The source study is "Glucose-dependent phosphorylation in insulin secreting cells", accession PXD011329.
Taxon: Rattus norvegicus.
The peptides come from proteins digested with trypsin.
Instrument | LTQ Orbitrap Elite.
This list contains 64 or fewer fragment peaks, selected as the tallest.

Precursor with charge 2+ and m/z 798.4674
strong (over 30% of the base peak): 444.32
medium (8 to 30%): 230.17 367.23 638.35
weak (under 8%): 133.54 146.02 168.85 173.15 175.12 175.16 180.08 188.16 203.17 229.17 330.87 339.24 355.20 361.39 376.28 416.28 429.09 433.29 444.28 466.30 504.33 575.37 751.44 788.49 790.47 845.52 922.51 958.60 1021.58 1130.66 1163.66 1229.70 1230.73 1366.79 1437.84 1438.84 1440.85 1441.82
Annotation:
* 376.28 = y1
* 433.29 = y2
* 504.33 = y3
* 575.37 = y4
* 788.49 = y6
* 845.52 = y7
* 958.60 = y8
* 1229.70 = y11
* 367.23 = b1
* 466.30 = b2
* 638.35 = b4
* 751.44 = b5
* 922.51 = b7
* 1021.58 = b8
* 1163.66 = b10
* 339.24 = a1
* 230.17 = tag ion
Candidate peptides:
#1 [+229.1629]-HVGDLGNVAAGK[+229.1629] (99%)
Mods: a TMT 6/10/11-plex tag on the N-terminus and a TMT 6/10/11-plex tag on K12 | Theoretical neutral mass: 1594.9197 Da | Mass error: +0.4 ppm | Matched intensity: 39% | Backbone bonds with an ion: 10 of 11 | Neutral mass: 1594.920 Da